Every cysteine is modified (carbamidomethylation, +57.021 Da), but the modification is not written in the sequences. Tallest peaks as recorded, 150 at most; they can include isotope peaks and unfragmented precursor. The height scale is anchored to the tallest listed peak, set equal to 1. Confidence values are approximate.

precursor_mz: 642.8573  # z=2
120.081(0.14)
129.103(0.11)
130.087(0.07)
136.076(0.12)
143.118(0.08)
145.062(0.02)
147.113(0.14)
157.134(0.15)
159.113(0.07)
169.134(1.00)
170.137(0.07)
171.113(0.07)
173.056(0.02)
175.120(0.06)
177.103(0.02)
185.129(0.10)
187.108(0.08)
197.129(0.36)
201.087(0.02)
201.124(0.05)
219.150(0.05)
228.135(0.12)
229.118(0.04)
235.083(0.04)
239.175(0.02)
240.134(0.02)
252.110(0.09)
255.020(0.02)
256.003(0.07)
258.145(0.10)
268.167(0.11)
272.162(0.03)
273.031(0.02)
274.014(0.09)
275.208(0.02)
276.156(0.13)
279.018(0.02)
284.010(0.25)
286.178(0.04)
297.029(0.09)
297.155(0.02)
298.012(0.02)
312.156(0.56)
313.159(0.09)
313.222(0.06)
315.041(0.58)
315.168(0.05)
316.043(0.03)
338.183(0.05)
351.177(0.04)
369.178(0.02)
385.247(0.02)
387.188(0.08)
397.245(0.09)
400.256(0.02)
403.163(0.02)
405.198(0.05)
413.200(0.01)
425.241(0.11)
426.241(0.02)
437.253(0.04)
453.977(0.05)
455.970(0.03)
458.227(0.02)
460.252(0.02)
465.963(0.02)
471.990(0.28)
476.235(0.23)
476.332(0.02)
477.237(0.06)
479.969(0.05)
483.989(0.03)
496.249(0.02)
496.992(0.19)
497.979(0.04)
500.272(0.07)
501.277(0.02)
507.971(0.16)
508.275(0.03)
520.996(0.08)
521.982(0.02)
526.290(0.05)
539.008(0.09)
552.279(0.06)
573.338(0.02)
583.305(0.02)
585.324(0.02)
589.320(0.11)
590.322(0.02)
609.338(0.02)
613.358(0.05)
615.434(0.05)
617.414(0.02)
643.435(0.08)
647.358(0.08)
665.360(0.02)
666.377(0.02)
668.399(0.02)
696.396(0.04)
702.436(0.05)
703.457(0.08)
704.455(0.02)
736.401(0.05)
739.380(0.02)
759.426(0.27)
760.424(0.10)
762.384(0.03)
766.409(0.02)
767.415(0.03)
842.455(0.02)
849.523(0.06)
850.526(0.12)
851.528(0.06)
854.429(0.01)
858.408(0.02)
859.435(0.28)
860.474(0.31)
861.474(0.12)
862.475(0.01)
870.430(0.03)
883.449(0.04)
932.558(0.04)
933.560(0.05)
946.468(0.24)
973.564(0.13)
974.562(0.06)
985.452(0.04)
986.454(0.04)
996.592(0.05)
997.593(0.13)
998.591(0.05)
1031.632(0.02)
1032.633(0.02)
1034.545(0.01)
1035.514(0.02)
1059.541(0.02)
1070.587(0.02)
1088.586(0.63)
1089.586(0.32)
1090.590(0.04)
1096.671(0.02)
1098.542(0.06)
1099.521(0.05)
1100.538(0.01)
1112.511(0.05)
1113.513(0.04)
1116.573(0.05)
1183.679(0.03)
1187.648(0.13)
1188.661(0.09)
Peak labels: 147.113 y(1) +K, 276.156 y(2) +E, 405.198 y(3) +E, 476.235 y(4) +A, 589.320 y(5) +I, 759.426 y(7) +GL, 860.474 y(8) +T, 973.564 y(9) +L, 1088.586 y(10) +D, 1187.648 y(11) +V, 197.129 b(2) +PV, 312.156 b(3) +D, 425.241 b(4) +L, 526.290 b(5) +T, 583.305 b(6) +G, 696.396 b(7) +L, 129.103 y(1)-H2O, 130.087 y(1)-NH3, 258.145 y(2)-H2O, 387.188 y(3)-H2O, 458.227 y(4)-H2O, 585.324 y(11)-H2O²⁺, 508.275 b(5)-H2O, 169.134 a(2), 397.245 a(4), 668.399 a(7), 143.118 internal GL-CO, 157.134 internal IA-CO, 171.113 internal GL, 185.129 internal IA, 201.087 internal AE, 201.124 internal DL-CO, 229.118 internal DL, 272.162 internal LTG, 385.247 internal LTGL, 170.137 a(2) isotope, 313.159 b(3) isotope, 426.241 b(4) isotope, 477.237 y(4) isotope, 590.322 y(5) isotope, 760.424 y(7) isotope, 861.474 y(8) isotope, 862.475 y(8) 2nd isotope, 974.562 y(9) isotope, 1089.586 y(10) isotope, 1090.590 y(10) 2nd isotope, 1188.661 y(11) isotope
Peptide candidates: {"PVDLTGLIAEEK": "99%"}
Precursor mass error: +2.2 ppm
Bond coverage: 11 of 11
Protein match: Alanine--tRNA ligase, cytoplasmic (AARS1, P49588)
Position in protein: 421-432
Taxon: Homo sapiens
Observed mass: 1283.700 Da
Residues the ladder does not order: none

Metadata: Sampled organism(s): Homo sapiens. Sample conditions: strain: HEK293T; material: cells; method: Q Exactive, data-dependent MS/MS. The fragments were produced by HCD.